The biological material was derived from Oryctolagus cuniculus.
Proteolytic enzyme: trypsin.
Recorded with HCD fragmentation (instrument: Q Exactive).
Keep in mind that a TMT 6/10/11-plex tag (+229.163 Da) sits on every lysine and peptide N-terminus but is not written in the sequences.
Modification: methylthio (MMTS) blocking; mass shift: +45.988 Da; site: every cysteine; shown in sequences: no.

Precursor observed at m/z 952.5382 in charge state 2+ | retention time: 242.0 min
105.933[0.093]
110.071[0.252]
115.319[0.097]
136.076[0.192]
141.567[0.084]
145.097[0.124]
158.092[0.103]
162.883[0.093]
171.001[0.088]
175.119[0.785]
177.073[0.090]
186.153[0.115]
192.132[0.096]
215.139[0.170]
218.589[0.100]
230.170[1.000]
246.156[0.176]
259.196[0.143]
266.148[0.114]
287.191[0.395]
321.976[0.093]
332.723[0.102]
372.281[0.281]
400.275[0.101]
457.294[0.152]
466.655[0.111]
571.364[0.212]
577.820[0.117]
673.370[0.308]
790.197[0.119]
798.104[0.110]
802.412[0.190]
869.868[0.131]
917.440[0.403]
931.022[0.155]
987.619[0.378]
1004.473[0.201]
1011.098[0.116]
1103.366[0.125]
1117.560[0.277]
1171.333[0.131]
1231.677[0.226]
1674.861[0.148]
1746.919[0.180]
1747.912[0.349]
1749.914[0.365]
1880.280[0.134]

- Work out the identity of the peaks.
  cleaved tag = 230.170, y1 = 175.119, b7 = 917.440, b1 = 287.191, y9 = 987.619, b5 = 673.370, a2 = 372.281, b9 = 1117.560, y11 = 1231.677, b8 = 1004.473, b6 = 802.412, y2 = 246.156, internal-LT = 215.139, b3 = 457.294, a1 = 259.196, y1-NH3 = 158.092, b2 = 400.275

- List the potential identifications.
  GLGTDEDSILTLLTAR (0.90)

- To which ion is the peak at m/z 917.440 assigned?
  At m/z 917.440 the ion is b7, which denotes the first 7 residues (GLGTDED), charge 1+.